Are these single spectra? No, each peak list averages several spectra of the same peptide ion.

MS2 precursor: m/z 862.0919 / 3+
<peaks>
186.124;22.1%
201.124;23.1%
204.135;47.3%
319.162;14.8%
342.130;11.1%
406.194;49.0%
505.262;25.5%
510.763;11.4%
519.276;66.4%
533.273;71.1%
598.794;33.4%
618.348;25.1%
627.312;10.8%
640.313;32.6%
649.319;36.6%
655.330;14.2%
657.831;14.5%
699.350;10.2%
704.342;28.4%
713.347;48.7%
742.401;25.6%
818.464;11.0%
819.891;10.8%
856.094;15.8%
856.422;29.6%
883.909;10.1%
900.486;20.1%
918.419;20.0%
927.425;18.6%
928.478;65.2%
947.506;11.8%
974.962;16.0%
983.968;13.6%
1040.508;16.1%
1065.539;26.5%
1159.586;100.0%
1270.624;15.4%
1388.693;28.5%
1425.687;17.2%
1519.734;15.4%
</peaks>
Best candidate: RPNLFNWHMTQPDESILVSDGK - 99%
Elemental formula: C114H174N32O35S
Share of listed intensity explained: 90%
Protein: Outer-membrane lipoprotein carrier protein (lolA, P61316)
Location: 64-85
Organism: Escherichia coli
Order not shown by the fragments: R1-N6, P12-D13, G21-K22
Annotated peaks:
<peaks>
186.124;22.1% y2-H2O+
201.124;23.1% int SI
204.135;47.3% y2+
319.162;14.8% y3+
342.130;11.1% int PDE
406.194;49.0% y4+
505.262;25.5% y5+
510.763;11.4% unknown
519.276;66.4% unknown
533.273;71.1% b8++
598.794;33.4% b9++
618.348;25.1% y6+
627.312;10.8% unknown
640.313;32.6% b10-H2O++
649.319;36.6% b10++
655.330;14.2% int PDESIL
657.831;14.5% unknown
699.350;10.2% unknown
704.342;28.4% b11-H2O++
713.347;48.7% b11++
742.401;25.6% b6+
818.464;11.0% y8+
819.891;10.8% y15-H2O++
856.094;15.8% precursor-H2O+++
856.422;29.6% precursor-NH3+++
883.909;10.1% b14++
900.486;20.1% a7+
918.419;20.0% b15-H2O++
927.425;18.6% b15++
928.478;65.2% b7+
947.506;11.8% y9+
974.962;16.0% b16-H2O++
983.968;13.6% b16++
1040.508;16.1% b17++
1065.539;26.5% b8+
1159.586;100.0% y11+
1270.624;15.4% y12-NH3+
1388.693;28.5% y13+
1425.687;17.2% b11+
1519.734;15.4% y14+
</peaks>

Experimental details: Sample organism: Escherichia coli. Fragmentation was done with HCD.